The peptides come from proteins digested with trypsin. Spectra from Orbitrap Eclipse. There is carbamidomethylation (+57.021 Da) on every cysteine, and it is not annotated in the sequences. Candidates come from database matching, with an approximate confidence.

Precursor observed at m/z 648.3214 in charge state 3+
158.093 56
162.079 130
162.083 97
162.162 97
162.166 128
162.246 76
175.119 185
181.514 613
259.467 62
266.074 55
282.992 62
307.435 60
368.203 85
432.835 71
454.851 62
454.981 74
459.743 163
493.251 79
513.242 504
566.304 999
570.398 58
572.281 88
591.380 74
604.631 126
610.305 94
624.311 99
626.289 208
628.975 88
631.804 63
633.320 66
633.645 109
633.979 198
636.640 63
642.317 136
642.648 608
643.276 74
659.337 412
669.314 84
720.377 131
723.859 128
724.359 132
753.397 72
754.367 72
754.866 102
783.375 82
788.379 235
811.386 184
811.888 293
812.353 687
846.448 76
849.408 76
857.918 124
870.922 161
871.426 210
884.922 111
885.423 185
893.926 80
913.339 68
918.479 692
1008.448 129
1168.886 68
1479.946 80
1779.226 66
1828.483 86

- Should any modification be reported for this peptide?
  No, nothing to report.

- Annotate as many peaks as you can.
  175.119 is y1+, 493.251 is y5+, 720.377 is y8+, 918.479 is y10+, 459.743 is y10++, 566.304 is y12++, 659.337 is y14++, 723.859 is y15++, 788.379 is y16++, 610.305 is y18+++, 368.203 is b4+, 626.289 is b6+, 812.353 is b8+, 513.242 is b10++, 669.314 is b14++, 754.367 is b16++, 811.386 is b18++, 884.922 is b19++, 158.093 is y1-NH3+, 857.918 is y17-NH3++, 1008.448 is b10-NH3+, 642.317 is precursor-H2O+++, 642.648 is precursor-NH3+++, 724.359 is y15++ 13C, 754.866 is b16++ 13C, 811.888 is b18++ 13C, 885.423 is b19++ 13C

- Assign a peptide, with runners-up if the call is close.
  1) GGPREEGEGRPTGGLGGGFR (0.99)